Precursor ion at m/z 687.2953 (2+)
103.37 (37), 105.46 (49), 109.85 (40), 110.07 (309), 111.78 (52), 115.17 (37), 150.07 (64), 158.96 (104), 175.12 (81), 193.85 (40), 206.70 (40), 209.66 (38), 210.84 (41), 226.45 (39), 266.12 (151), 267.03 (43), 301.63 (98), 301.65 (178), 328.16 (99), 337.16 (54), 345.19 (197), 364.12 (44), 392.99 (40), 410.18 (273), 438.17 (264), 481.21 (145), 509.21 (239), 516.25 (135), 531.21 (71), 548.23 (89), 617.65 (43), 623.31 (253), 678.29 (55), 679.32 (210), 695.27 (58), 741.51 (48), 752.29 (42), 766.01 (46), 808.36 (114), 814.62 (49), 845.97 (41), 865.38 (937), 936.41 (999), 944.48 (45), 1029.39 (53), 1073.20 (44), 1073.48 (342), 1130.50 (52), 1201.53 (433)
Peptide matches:
  GDAGHAGEYGNP[Oxidation]GR, moderate, 75%
  another sequence or form, very low, 25%
Annotation: 175.12 -> y1, 345.19 -> y3, 516.25 -> y5, 679.32 -> y6, 808.36 -> y7, 865.38 -> y8, 936.41 -> y9, 1073.48 -> y10, 1130.50 -> y11, 1201.53 -> y12, 438.17 -> b5, 509.21 -> b6, 695.27 -> b8, 1029.39 -> b11, 328.16 -> y3-17, 410.18 -> a5, 481.21 -> a6, 678.29 -> precursor-18^2, 266.12 -> AGH internal, 337.16 -> AGHA internal, 110.07 -> imm. H

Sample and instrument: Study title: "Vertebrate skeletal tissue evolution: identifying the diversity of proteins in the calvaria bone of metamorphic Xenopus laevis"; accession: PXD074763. This sample is of Xenopus laevis origin. Cleaved with trypsin. These spectra were measured on Q Exactive HF-X. Note that fragments of known charge are reported as if singly charged.